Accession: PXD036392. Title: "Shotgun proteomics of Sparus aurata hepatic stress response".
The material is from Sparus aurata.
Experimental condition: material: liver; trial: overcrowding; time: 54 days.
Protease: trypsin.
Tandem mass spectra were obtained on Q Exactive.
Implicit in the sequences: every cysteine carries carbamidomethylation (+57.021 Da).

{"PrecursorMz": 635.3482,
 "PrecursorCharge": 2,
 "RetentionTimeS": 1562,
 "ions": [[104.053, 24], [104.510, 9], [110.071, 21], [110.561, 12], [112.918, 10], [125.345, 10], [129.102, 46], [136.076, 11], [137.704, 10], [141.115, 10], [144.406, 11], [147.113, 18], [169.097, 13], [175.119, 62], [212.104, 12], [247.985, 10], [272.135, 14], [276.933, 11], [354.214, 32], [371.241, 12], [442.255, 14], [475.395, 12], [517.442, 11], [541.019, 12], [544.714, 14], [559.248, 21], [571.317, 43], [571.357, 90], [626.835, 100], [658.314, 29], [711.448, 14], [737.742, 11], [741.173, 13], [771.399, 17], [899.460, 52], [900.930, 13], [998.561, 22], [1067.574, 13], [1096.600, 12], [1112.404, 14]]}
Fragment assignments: 175.119 (y1 +R); 371.241 (y3 +PV); 711.448 (y6 +VIQ); 998.561 (y9 +SAE); 272.135 (b2 +RD); 559.248 (b5 +SAE); 658.314 (b6 +V); 771.399 (b7 +I); 899.460 (b8 +Q); 354.214 (y3-NH3); 626.835 (precursor-NH3++)
ID: RDSAEVIQPVR, 0.99
Modifications: none; Chemical formula: C53H92N18O18; Calculated mass: 1268.6837 Da; Error: -1.5 ppm; Bond coverage: 6 of 10; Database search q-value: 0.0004; From protein: Ketimine reductase mu-crystallin (CRYM, A0A671WTW6); Location: 36-46; Organism: Sparus aurata; Observed mass: 1268.682 Da; Order taken from the database: R1-D2, S3-E5, P9-V10